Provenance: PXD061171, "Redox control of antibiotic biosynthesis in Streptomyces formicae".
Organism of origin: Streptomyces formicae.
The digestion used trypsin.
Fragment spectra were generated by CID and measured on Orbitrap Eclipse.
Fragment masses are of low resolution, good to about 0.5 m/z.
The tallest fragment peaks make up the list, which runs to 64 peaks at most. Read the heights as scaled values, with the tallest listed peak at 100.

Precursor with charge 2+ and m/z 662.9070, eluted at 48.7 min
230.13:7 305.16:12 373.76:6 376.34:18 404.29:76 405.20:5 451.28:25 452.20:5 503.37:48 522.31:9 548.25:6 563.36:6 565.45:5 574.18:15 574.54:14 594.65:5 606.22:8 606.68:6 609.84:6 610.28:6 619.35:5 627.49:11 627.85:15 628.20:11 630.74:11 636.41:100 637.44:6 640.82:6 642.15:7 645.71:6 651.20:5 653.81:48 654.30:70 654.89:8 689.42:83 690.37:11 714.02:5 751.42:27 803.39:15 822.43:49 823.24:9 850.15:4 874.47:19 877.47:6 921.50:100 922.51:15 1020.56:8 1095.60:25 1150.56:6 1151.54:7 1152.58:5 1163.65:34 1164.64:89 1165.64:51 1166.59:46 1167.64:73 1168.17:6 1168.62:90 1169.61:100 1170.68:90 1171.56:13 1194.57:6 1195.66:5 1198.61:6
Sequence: (tmtpro)-VVADNAK(tmtpro), 99%
Molecular formula: C46[13C]14H103N11[15N]4O17
Calculated monoisotopic mass: 1323.8007 Da
Precursor error: -1.0 ppm
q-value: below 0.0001
Order taken from the database: none
Peak assignments: a1+ or y4++ = 376.34, b1+ = 404.29, b1+ 13C = 405.20, y1+ = 451.28, y1+ 13C = 452.20, b2+ = 503.37, y2+ = 522.31, b3+ = 574.54, y3-NH3+ = 619.35, y3+ = 636.41, y3+ 13C = 637.44, prec-H2O++ = 654.30, b4+ = 689.42, b4+ 13C = 690.37, y4+ = 751.42, b5+ = 803.39, y5+ = 822.43, y5+ 13C = 823.24, b6+ = 874.47, y6+ = 921.50, y6+ 13C = 922.51